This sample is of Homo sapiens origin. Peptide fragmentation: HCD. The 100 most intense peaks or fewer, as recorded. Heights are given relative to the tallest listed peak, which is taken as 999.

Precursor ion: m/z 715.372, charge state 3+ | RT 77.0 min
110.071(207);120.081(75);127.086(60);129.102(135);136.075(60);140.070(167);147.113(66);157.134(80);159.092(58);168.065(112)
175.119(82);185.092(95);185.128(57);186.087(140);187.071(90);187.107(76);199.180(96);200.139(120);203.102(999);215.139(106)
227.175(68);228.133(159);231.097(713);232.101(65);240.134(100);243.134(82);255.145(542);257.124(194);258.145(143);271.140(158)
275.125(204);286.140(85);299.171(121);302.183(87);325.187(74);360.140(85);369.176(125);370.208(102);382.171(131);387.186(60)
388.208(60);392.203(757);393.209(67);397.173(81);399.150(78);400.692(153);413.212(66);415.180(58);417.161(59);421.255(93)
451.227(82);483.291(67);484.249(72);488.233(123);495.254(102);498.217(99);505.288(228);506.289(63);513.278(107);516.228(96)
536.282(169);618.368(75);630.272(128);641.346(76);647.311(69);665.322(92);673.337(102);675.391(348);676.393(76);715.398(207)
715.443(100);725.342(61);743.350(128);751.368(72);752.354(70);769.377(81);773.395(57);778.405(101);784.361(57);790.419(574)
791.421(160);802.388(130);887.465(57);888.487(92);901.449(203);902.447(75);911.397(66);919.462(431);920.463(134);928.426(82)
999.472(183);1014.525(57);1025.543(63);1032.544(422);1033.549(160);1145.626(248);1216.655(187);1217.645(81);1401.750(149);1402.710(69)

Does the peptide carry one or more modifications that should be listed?
Yes. Modification(s): deamidation on N14.

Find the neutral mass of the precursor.
The m/z less the proton mass (1.00728), all multiplied by 3, is 2143.094 Da.

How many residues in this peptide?
Number of residues: 20.

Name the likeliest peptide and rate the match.
TEEGVNLGQALLEN[Deamidated]GIIHHV
Confidence: confident, 99%

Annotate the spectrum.
255.145,y(2)
392.203,y(3)
505.288,y(4)
618.368,y(5)
675.391,y(6)
790.419,y(7)
919.462,y(8)
1032.544,y(9)
1145.626,y(10)
1216.655,y(11)
1401.750,y(13)
231.097,b(2)
360.140,b(3)
417.161,b(4)
516.228,b(5)
630.272,b(6)
743.350,b(7)
999.472,b(10)
773.395,y(7)-NH3
901.449,y(8)-H2O
451.227,y(8)-H2O 2+
1014.525,y(9)-H2O
399.150,b(4)-H2O
498.217,b(5)-H2O
725.342,b(7)-H2O
203.102,a(2)
488.233,a(5)
157.134,AL-CO internal
185.128,AL internal
186.087,GQ internal
187.071,EG internal
199.180,LL-CO internal
200.139,NL-CO internal
215.139,LE-CO internal
227.175,LL internal
228.133,NL internal
243.134,LE internal
257.124,GQA internal
271.140,GVN internal
275.125,HH internal
286.140,EGV internal
299.171,LGQ internal
370.208,LGQA internal
388.208,IHH internal
413.212,NLGQ internal
415.180,EEGV internal
421.255,GIIH internal
110.071,H immonium
232.101,b(2) isotope
393.209,y(3) isotope
506.289,y(4) isotope
676.393,y(6) isotope
791.421,y(7) isotope
902.447,y(8)-H2O isotope
920.463,y(8) isotope
1033.549,y(9) isotope

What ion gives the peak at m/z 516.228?
The signal at m/z 516.228 corresponds to b(5), namely the first 5 residues (TEEGV), charge 1+.